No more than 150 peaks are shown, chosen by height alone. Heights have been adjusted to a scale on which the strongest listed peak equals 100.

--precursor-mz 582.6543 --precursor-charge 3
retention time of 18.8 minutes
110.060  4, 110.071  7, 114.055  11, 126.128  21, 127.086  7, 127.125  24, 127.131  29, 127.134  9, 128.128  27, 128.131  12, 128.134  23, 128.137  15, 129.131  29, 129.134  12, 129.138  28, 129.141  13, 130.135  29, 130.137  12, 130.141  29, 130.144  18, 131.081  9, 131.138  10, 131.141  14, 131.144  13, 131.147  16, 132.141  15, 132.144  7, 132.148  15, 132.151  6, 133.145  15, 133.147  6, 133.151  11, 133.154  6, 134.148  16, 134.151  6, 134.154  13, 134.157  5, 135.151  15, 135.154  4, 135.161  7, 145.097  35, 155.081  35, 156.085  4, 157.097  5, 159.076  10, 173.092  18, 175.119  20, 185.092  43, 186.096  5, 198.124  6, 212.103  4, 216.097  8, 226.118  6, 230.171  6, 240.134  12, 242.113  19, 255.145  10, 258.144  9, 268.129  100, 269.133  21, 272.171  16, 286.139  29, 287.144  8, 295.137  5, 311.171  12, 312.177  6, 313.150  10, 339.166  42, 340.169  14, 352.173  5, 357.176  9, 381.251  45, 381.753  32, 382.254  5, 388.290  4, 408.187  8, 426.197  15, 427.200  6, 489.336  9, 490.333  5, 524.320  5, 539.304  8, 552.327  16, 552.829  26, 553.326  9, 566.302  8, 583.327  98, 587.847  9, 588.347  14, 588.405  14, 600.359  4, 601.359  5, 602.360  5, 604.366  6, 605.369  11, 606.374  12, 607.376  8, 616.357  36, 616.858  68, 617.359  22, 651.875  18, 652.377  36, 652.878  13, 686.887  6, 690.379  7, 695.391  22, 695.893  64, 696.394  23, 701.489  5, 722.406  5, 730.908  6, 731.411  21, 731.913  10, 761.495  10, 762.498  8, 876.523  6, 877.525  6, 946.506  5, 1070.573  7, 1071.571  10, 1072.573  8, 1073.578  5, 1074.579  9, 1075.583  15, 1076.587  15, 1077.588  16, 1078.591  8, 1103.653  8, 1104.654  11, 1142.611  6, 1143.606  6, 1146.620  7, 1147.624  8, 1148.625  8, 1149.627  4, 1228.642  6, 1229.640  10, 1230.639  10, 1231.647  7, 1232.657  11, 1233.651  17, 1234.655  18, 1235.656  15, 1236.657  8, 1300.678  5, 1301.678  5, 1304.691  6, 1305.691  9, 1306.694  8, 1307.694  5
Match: [Acetyl]-AATASAGAGGIDGK[TMTpro]PR
ID confidence: 99%
Formula: C67[13C]7H125N21[15N]2O25 | Monoisotopic mass: 1744.9393 Da | Precursor mass error: +1.0 ppm | Bonds covered: 12 of 15 | From protein: Mitochondrial 2-oxoglutarate/malate carrier protein (SLC25A11, Q02978) | Location: 2-17 | Protein's organism: Homo sapiens | Order not fixed by the main ion series: G9-I11, G13-K14
Annotation: b1 at 114.055, tag reporter at 126.128, tag reporter at 127.125, tag reporter at 127.131, tag reporter at 127.134, tag reporter at 128.128, tag reporter at 128.131, tag reporter at 128.134, tag reporter at 128.137, tag reporter at 129.131, tag reporter at 129.134, tag reporter at 129.138, tag reporter at 129.141, tag reporter at 130.135, tag reporter at 130.137, tag reporter at 130.141, tag reporter at 130.144, tag reporter at 131.138, tag reporter at 131.141, tag reporter at 131.144, tag reporter at 131.147, tag reporter at 132.141, tag reporter at 132.144, tag reporter at 132.148, tag reporter at 132.151, tag reporter at 133.145, tag reporter at 133.147, tag reporter at 133.151, tag reporter at 133.154, tag reporter at 134.148, tag reporter at 134.151, tag reporter at 134.154, tag reporter at 134.157, tag reporter at 135.151, tag reporter at 135.154, tag reporter at 135.161, a2 at 157.097, y1 at 175.119, b2 at 185.092, b2 13C at 186.096, int. SAG at 216.097, y2-NH3 at 255.145, a3 at 258.144, b3-H2O at 268.129, b3-H2O 13C at 269.133, y2 at 272.171, b3 at 286.139, b3 13C at 287.144, b4-H2O at 339.166, b4-H2O 13C at 340.169, b4 at 357.176, y4^2 at 381.251, y4^2 13C at 381.753, y4^2 13C2 at 382.254, b5-H2O at 426.197, b5-H2O 13C at 427.200, y8^2 at 552.327, y9^2 at 587.847, y10^2 at 616.357, y11^2 at 651.875, y12^2 at 695.391, y13^2 at 730.908, y4 at 761.495, y4 13C at 762.498, y5 at 876.523, y5 13C at 877.525, y8 at 1103.653, y8 13C at 1104.654

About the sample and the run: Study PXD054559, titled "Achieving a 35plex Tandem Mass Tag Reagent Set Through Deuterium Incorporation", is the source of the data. Source organism: Homo sapiens. Experimental condition: material: cells. The peptides result from digestion with trypsin. Peptides were fragmented with HCD.